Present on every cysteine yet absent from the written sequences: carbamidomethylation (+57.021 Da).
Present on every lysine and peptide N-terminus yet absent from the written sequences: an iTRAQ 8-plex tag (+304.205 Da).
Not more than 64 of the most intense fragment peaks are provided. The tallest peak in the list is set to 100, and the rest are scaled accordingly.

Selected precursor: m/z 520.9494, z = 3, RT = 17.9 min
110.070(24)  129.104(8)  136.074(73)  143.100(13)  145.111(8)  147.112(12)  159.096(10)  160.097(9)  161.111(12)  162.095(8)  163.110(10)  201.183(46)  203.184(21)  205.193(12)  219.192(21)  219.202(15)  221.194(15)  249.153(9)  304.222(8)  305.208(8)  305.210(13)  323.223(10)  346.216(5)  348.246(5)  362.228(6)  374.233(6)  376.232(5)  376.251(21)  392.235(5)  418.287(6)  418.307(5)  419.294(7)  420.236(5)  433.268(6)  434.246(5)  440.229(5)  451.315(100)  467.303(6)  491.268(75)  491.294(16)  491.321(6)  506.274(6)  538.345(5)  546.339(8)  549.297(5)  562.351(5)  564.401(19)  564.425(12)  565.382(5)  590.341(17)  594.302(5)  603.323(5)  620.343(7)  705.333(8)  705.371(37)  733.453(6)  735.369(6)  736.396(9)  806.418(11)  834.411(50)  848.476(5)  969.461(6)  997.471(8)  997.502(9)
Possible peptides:
  ADVDEYLK (very strong)
Mods: only the fixed ones; Monoisotopic mass: 1559.8656 Da; Error: -25.1 ppm; Matched intensity: 47%; Cleavages seen: 7 of 7; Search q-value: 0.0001; Order not fixed by the main ion series: none
Peak assignments:
ion	m/z
y1	451.315
b2	491.268
Imm-Y	136.074
b5	834.411
b4	705.371
b1	376.251
y2	564.401
b3	590.341
cleaved tag	305.210
a5	806.418
b6	997.471
y4-NH3++	420.236
a3	562.351

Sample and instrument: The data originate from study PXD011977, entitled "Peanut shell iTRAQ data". The sample was obtained from Arachis hypogaea. The sample: run type: fraction series; material: shell; extract: high-pH reversed-phase peptide fraction; itraq channels: mixed treatment conditions. Cleaved with trypsin. Acquisition instrument: TripleTOF 5600.